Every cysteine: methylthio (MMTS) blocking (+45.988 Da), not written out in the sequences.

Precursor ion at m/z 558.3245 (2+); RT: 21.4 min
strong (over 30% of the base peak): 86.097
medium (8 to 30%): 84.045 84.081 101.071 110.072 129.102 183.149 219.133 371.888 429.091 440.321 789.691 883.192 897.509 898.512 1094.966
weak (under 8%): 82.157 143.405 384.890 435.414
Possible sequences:
1) KIVVANSGQLS: 0.60
Peaks accounted for: y2 (219.133); b4 (440.321); b9 (897.509); Imm-Q-NH3 (84.045); Imm-K-NH3 (84.081); Imm-L/I (86.097); Imm-Q (101.071); b9 M+1 (898.512)

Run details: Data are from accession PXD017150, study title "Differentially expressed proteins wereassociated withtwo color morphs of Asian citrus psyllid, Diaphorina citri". Organism of origin: Diaphorina citri. The sample was digested using trypsin. Measured on Q Exactive.